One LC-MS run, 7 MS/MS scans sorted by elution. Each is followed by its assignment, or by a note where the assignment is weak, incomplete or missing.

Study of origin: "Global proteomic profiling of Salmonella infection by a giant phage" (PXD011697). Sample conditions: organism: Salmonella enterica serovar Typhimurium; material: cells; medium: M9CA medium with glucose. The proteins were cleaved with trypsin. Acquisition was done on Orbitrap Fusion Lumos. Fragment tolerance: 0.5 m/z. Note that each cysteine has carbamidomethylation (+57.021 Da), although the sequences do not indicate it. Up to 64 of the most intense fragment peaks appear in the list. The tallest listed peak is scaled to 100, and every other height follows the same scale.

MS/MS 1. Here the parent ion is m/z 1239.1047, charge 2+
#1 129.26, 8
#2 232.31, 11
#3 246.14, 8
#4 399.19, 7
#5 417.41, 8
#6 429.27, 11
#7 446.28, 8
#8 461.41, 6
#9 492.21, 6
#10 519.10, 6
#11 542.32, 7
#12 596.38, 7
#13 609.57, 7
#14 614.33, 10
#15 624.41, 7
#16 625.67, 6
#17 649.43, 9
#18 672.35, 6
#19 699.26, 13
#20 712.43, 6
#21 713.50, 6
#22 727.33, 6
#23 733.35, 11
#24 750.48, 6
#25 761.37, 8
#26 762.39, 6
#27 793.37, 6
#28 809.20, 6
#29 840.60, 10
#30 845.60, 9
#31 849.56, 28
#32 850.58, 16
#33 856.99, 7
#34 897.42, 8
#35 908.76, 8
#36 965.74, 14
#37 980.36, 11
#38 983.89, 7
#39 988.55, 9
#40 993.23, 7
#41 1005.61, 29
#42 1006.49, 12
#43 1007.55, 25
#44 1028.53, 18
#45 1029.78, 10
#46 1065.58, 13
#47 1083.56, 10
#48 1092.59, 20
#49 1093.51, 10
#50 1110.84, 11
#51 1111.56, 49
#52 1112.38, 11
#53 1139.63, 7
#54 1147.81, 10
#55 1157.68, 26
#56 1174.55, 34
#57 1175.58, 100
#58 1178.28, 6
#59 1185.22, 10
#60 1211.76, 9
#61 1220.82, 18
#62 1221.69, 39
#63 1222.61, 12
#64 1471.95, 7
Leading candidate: no peptide assigned

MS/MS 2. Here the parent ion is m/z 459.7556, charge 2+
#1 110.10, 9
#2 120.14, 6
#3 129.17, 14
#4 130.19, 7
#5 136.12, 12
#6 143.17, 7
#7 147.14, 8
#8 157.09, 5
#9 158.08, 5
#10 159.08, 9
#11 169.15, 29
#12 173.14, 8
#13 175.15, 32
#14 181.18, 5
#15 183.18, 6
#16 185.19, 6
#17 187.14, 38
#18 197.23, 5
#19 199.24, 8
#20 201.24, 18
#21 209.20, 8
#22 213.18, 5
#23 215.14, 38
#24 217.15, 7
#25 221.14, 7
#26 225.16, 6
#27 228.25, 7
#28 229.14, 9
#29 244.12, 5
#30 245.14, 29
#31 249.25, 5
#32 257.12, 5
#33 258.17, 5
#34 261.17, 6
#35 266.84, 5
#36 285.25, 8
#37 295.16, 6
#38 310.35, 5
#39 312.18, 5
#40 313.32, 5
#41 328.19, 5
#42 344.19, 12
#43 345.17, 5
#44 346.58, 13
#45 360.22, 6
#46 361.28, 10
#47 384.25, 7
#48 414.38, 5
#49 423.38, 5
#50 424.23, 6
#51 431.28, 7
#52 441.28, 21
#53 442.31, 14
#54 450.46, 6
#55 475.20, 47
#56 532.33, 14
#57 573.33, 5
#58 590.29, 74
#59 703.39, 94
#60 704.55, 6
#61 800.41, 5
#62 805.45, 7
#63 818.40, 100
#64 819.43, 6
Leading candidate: unidentified

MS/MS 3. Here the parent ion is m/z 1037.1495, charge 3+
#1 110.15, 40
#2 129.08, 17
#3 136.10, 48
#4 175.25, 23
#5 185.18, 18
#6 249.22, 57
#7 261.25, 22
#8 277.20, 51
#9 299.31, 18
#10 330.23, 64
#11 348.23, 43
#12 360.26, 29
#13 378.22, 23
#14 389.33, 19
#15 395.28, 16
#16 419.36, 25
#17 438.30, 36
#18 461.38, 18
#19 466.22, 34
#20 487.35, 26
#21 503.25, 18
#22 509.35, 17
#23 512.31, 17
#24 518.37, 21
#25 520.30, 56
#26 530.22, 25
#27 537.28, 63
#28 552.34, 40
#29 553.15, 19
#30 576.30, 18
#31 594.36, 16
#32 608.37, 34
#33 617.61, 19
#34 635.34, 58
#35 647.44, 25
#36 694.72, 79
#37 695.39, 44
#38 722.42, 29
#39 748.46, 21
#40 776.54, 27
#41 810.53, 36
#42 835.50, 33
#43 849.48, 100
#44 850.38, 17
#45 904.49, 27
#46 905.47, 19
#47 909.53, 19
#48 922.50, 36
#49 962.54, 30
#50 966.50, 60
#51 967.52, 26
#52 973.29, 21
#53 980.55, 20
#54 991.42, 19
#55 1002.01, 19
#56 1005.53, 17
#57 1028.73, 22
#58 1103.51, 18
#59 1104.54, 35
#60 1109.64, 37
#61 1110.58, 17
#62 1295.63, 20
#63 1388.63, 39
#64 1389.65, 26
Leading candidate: unknown

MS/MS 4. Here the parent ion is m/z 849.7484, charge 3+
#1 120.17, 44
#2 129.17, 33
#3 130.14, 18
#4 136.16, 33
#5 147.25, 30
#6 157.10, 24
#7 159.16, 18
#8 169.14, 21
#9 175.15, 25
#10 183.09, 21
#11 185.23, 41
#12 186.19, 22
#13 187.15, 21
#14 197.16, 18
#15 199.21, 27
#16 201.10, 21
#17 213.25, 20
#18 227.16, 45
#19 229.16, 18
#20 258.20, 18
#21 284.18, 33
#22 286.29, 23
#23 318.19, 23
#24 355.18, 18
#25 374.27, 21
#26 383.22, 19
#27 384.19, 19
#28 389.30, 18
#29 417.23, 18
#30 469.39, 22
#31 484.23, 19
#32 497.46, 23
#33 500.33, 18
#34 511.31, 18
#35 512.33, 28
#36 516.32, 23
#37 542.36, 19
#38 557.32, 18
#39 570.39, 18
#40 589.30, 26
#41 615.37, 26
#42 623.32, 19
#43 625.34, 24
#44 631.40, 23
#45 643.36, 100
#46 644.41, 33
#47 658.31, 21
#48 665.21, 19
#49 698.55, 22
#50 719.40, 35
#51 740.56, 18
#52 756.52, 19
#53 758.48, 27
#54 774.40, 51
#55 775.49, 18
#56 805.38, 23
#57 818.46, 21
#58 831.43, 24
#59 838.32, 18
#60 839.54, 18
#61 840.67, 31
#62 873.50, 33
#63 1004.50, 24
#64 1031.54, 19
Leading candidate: no peptide assigned

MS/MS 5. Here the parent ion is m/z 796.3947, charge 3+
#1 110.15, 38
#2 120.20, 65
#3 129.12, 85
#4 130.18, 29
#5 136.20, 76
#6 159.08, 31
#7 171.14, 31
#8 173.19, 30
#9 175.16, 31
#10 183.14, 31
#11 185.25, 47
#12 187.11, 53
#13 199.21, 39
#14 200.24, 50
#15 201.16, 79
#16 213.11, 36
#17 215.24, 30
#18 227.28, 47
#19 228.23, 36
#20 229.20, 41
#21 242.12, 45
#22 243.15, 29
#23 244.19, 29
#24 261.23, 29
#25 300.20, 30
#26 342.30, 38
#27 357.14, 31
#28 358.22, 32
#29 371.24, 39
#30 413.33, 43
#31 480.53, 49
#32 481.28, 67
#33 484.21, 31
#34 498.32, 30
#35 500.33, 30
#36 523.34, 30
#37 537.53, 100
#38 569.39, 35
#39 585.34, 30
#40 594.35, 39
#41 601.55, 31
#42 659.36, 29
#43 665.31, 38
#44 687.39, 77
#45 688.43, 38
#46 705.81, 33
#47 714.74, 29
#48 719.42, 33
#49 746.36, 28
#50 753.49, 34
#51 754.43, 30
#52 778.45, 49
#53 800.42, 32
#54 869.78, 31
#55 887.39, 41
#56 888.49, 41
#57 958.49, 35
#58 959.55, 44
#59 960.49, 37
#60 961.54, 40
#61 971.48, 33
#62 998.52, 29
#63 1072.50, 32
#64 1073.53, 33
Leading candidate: no peptide assigned

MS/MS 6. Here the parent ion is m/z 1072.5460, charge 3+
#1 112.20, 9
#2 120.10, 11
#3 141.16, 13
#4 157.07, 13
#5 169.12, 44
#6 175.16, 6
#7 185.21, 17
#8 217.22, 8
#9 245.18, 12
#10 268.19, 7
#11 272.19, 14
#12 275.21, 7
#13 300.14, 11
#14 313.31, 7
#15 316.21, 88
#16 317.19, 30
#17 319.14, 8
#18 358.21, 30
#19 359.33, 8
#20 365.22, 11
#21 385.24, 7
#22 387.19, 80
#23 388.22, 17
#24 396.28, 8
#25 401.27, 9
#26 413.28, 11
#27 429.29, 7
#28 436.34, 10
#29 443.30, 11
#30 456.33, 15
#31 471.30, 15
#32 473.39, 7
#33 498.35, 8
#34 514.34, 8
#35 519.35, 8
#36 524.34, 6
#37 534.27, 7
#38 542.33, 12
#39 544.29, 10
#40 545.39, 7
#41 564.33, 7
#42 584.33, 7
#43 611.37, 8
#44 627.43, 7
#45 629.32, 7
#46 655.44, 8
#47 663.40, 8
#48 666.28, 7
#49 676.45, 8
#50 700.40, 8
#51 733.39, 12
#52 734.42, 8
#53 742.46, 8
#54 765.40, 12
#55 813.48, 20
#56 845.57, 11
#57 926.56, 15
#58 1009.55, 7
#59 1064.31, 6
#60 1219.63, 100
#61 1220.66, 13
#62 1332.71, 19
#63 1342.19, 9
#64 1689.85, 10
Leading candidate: unidentified

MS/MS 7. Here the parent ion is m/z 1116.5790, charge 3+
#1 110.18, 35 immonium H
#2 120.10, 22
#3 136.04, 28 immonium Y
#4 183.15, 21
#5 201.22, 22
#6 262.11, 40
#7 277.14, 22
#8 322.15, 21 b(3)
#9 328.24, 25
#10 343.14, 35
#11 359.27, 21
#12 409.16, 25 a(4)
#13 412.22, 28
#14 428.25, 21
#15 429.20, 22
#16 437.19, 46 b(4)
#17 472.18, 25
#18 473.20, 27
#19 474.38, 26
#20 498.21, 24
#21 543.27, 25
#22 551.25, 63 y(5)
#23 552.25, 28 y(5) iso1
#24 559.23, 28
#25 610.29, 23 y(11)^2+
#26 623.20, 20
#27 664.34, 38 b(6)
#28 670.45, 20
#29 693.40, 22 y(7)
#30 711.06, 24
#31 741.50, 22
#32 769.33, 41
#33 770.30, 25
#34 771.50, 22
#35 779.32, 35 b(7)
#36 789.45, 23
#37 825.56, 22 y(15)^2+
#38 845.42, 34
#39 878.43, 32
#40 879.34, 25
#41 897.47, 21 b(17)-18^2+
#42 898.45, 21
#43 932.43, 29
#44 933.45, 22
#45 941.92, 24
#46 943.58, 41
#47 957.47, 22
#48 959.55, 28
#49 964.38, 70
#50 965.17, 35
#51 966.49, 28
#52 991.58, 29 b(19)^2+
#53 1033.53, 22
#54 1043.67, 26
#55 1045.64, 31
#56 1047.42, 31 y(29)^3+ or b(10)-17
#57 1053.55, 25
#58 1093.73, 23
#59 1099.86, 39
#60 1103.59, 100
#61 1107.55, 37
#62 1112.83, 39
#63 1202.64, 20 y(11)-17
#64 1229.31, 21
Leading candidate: AHLDLNDSVVIYGM[Oxidation]GPIGIM[Oxidation]IARWAAIYGAK (confidence 80%)